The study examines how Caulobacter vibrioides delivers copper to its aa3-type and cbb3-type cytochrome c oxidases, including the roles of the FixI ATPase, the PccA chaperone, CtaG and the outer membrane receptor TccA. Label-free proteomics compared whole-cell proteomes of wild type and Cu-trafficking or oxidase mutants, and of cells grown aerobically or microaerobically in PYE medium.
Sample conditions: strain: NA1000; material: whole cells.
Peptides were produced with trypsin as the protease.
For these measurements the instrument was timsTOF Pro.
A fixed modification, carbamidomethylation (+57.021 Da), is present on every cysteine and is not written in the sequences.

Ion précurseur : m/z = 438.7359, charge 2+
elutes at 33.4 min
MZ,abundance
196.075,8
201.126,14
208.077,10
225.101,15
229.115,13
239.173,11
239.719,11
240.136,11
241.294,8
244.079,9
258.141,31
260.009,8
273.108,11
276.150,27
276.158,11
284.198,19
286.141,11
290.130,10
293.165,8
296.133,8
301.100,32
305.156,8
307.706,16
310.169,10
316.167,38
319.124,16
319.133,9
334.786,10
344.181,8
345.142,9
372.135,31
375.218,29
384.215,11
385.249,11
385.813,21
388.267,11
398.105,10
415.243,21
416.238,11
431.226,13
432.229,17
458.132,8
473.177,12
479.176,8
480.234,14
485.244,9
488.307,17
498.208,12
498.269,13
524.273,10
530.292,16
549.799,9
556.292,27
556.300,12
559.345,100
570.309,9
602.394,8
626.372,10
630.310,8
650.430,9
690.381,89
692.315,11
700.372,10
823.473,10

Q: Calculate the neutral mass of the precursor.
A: The value is 875.457 Da, the product of (m/z − 1.00728) and 2.

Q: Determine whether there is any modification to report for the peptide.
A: No, none.

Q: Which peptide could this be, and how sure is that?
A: WMALVEK (0.99)

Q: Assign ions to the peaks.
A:
258.141 → y2-H2O
276.158 → y2
284.198 → ALV internal
290.130 → a2
316.167 → MAL internal
375.218 → y3
488.307 → y4
559.345 → y5
690.381 → y6

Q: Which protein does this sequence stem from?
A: Methylmalonyl-CoA mutase beta subunit (CCNA_02458, A0A0H3C946), residues 20 to 26.

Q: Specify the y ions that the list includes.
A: y2, y3, y4, y5 and y6.